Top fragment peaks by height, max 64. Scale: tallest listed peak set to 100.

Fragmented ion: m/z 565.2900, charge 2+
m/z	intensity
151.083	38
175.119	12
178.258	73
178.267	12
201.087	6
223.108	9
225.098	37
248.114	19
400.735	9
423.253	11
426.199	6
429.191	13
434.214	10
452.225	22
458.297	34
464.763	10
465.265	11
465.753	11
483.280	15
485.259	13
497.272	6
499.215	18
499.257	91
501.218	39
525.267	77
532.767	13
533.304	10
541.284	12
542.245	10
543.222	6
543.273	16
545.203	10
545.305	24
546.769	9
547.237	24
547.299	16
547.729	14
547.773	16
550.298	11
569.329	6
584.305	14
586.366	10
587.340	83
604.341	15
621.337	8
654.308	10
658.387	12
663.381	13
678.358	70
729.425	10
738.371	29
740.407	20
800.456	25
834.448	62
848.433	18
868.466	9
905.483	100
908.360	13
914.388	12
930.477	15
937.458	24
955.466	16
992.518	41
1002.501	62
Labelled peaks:
175.119,y1
550.298,y4
621.337,y5
678.358,y6
834.448,y8
905.483,y9
992.518,y10
225.098,b2
452.225,b5
955.466,b10
434.214,b5-18
937.458,b10-18
Suggested sequence: HSAGVGAIFDR
Confidence: 99%
Elemental formula: C49H76N16O15
Cleavages seen: 7 of 10
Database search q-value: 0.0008
Neutral mass: 1128.565 Da
Residues the ladder does not order: G4-V5, I8-D10

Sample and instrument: Species of origin: Homo sapiens. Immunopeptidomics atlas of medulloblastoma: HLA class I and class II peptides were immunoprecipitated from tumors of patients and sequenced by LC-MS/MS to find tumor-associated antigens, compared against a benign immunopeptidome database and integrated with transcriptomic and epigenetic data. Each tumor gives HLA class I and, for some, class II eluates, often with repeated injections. Experimental condition: material: brain tumor tissue; clinical group: medulloblastoma; extract: HLA class I immunoprecipitation (W6/32). The peptides were measured without protease digestion. Fragment spectra were generated by CID and measured on Orbitrap Fusion Lumos.